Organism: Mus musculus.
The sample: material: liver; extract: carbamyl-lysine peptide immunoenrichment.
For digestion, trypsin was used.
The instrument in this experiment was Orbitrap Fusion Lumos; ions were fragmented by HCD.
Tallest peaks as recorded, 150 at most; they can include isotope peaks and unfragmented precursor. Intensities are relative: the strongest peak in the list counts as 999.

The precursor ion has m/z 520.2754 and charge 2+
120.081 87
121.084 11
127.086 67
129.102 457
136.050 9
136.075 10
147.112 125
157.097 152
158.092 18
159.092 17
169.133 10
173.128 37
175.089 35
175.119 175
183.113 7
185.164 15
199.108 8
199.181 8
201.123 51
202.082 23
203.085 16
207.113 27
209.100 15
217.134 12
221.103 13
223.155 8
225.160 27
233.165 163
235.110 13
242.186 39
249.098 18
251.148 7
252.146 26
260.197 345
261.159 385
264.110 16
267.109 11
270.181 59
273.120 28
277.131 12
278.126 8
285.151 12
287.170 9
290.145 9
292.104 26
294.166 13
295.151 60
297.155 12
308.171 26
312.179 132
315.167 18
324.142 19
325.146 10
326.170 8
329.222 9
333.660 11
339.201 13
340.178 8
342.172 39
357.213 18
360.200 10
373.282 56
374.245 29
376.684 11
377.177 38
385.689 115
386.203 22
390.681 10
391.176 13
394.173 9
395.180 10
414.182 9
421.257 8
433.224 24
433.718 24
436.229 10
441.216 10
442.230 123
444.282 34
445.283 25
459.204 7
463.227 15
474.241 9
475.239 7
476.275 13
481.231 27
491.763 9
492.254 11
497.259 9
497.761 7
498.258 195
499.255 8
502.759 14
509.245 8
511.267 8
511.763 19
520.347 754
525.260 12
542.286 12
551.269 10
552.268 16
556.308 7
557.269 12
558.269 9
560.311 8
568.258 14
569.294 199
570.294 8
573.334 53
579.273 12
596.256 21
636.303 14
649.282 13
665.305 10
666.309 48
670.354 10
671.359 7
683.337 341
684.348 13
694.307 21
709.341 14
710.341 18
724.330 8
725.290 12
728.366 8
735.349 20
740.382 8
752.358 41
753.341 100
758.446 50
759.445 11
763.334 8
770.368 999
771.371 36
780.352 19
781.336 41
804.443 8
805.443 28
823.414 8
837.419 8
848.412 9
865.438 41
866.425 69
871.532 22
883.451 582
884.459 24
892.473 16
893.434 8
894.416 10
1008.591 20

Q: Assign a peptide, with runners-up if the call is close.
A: GVLSNAWHR (very strong)

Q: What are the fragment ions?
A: 129.102 is a2, 157.097 is b2, 158.092 is y1-NH3, 159.092 is immonium W, 173.128 is int LS-CO, 175.119 is y1, 183.113 is int LS-H2O, 201.123 is int LS, 202.082 is int SN, 242.186 is a3, 270.181 is b3, 273.120 is int SNA, 285.151 is y4 2+, 294.166 is y2-H2O, 295.151 is y2-NH3, 297.155 is int LSN-H2O, 312.179 is y2, 315.167 is int LSN, 333.660 is y5-NH3 2+, 339.201 is b4-H2O, 342.172 is y5 2+, 357.213 is b4, 376.684 is y6-H2O 2+, 377.177 is y6-NH3 2+, 385.689 is y6 2+, 386.203 is int LSNA, 395.180 is int AWH, 433.224 is b8 2+, 433.718 is y7-NH3 2+, 442.230 is y7 2+, 481.231 is y3-NH3, 491.763 is y8 2+, 498.258 is y3, 511.267 is parent-H2O 2+, 511.763 is parent-NH3 2+, 552.268 is y4-NH3, 569.294 is y4, 570.294 is y4 isotope, 666.309 is y5-NH3, 683.337 is y5, 728.366 is b7, 752.358 is y6-H2O, 753.341 is y6-NH3, 770.368 is y6, 771.371 is y6 isotope, 848.412 is b8-NH3, 865.438 is b8, 866.425 is y7-NH3, 883.451 is y7, 884.459 is y7 isotope

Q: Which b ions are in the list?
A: b2, b3, b4, b7 and b8.

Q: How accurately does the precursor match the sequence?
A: m/z calculated: 520.2752. Resulting error: +0.3 ppm.